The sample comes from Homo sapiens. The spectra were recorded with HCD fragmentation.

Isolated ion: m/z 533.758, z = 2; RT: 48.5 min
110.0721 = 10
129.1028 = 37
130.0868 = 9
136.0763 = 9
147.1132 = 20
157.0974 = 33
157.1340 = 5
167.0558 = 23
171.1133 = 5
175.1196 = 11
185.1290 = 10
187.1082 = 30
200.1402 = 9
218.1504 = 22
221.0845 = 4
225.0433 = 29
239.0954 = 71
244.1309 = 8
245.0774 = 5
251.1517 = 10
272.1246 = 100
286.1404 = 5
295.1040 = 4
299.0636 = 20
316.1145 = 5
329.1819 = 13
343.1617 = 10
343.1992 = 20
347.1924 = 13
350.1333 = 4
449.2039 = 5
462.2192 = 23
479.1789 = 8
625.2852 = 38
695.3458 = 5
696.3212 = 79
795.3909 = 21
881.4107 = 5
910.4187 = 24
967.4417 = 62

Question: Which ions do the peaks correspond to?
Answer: 129.1028 a2, 130.0868 y1-NH3, 136.0763 imm(Y), 147.1132 y1, 157.0974 b2, 171.1133 int VA, 200.1402 y2-H2O, 218.1504 y2, 244.1309 a3, 245.0774 int DE, 272.1246 b3, 286.1404 int DVA, 316.1145 int DEA, 329.1819 y3-H2O, 343.1617 int GDVA, 347.1924 y3, 350.1333 int AYD, 449.2039 int DVAY, 462.2192 y4, 479.1789 int AYDE, 625.2852 y5, 696.3212 y6, 795.3909 y7, 910.4187 y8, 967.4417 y9

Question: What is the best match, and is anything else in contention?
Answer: VGDVAYDEAK, 99%

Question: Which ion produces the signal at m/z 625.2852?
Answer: The signal at m/z 625.2852 corresponds to y5, namely the last 5 residues (YDEAK), charge 1+.

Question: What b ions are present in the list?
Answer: b2 and b3.

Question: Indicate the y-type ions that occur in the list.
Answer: y1, y2, y3, y4, y5, y6, y7, y8 and y9.

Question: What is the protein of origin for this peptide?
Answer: C-1-tetrahydrofolate synthase, cytoplasmic (MTHFD1, P11586), residues 253 to 262.